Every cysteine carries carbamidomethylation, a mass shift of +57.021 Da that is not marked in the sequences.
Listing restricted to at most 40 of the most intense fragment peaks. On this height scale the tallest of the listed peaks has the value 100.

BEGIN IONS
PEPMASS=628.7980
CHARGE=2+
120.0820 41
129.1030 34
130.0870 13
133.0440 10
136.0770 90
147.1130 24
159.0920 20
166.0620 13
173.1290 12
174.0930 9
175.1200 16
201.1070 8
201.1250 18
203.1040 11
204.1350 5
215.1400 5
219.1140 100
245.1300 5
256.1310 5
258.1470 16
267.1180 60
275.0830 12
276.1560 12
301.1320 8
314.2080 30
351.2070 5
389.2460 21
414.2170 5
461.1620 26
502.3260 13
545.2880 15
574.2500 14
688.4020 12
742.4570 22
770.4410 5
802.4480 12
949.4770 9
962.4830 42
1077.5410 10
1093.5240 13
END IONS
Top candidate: YMCNWLLEK - firm, 99%
Modifications: only the fixed ones
Formula: C57H85N13O15S2
Theoretical neutral mass: 1255.5730 Da
Matched intensity: 57%
Cleavages seen: 8 of 8
Ion assignments: 147.1130 = y1 +K | 276.1560 = y2 +E | 389.2460 = y3 +L | 502.3260 = y4 +L | 688.4020 = y5 +W | 802.4480 = y6 +N | 962.4830 = y7 +C | 1093.5240 = y8 +M | 129.1030 = y1-H2O | 130.0870 = y1-NH3 | 258.1470 = y2-H2O | 267.1180 = a2 | 275.0830 = int. CN | 301.1320 = int. NW | 414.2170 = int. NWL | 461.1620 = int. CNW | 574.2500 = int. CNWL | 133.0440 = Imm-C(cam) | 136.0770 = Imm-Y | 159.0920 = Imm-W

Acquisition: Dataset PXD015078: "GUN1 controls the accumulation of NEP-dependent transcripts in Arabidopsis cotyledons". The biological source of the sample is Arabidopsis thaliana. The digestion used trypsin. The peptides were measured on Q Exactive.